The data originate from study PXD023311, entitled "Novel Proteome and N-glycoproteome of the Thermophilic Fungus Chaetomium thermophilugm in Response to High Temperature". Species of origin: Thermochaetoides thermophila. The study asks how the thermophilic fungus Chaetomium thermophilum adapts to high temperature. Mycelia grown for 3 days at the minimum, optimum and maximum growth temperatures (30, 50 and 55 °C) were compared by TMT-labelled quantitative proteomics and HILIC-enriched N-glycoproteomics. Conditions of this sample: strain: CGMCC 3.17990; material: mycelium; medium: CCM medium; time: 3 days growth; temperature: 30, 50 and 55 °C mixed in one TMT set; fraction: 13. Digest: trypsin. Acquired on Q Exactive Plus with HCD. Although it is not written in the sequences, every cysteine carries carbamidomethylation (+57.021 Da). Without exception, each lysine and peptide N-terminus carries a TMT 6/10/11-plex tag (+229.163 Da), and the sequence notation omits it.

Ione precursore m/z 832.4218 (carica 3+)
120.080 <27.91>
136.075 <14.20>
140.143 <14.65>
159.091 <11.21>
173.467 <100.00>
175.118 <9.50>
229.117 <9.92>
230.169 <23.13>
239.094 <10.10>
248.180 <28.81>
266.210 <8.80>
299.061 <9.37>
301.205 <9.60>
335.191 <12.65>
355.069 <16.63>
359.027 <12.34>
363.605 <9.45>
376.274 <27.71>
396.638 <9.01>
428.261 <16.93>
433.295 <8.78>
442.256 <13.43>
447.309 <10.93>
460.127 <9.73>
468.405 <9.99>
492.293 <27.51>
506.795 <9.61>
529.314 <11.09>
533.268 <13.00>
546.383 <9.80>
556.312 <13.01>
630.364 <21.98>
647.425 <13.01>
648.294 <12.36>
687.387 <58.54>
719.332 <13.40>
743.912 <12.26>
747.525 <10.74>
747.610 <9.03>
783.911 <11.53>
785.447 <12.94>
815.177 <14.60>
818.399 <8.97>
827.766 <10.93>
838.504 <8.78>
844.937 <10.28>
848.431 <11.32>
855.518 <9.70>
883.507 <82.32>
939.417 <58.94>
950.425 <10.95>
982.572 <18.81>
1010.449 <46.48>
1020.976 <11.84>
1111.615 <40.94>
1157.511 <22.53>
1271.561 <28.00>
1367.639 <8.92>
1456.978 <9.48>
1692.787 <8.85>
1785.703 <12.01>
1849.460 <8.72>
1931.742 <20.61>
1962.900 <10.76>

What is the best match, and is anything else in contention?
ADITGPVVEINFAGYADTEQR
Confidence: firm, 99%

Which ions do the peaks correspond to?
120.080 -> immonium F | 136.075 -> immonium Y | 175.118 -> y1 | 229.117 -> internal DI | 230.169 -> whole tag | 301.205 -> b1 | 529.314 -> b3 | 533.268 -> y4 | 630.364 -> b4 | 648.294 -> y5 | 687.387 -> b5 | 719.332 -> y6 | 883.507 -> b7 | 939.417 -> y8 | 982.572 -> b8 | 1010.449 -> y9 | 1111.615 -> b9 | 1157.511 -> y10 | 1271.561 -> y11

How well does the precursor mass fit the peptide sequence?
Theoretical m/z 832.4254; mass error -4.3 ppm.

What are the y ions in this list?
y1, y4, y5, y6, y8, y9, y10 and y11.

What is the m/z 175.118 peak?
The peak at m/z 175.118 is the ion y1, which here means the last residue (R), charge 1+.